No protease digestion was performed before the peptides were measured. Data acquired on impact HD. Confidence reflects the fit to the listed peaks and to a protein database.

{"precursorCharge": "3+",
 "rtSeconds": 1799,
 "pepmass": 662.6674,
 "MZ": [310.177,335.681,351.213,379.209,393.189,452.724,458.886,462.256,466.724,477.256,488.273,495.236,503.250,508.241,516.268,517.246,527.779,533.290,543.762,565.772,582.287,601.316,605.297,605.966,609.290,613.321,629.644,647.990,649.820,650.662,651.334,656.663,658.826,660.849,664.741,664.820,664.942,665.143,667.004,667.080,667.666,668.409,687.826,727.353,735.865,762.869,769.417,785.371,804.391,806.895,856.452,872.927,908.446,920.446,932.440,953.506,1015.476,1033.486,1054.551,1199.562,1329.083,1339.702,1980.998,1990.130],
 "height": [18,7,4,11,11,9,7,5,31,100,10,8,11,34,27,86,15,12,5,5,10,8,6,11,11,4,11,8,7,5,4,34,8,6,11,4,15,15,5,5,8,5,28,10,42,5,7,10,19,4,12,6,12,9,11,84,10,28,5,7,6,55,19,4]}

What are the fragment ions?
a4 (351.213); b4 (379.209); b8 2+ (393.189); y4 (462.256); b9 2+ (466.724); y9 2+ (477.256); a5 (488.273); b10-H2O 2+ (508.241); b5 (516.268); b10 2+ (517.246); y10 2+ (527.779); y5 (533.290); b11 2+ (565.772); y16 3+ (582.287); y11 2+ (601.316); y17 3+ (605.966); b12 2+ (609.290); b6 (613.321); y18 3+ (629.644); b13-H2O 2+ (649.820); precursor-H2O 3+ (656.663); b13 2+ (658.826); b14 2+ (727.353); y14 2+ (735.865); b15 2+ (762.869); y7 (769.417); b8 (785.371); y15 2+ (804.391); y8 (856.452); y16 2+ (872.927); y17 2+ (908.446); b18 2+ (920.446); b9 (932.440); y9 (953.506); b10-H2O (1015.476); b10 (1033.486); y10 (1054.551); b12-H2O (1199.562)

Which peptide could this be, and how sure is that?
VAAHHPGDFTPSVHASLDK, 99%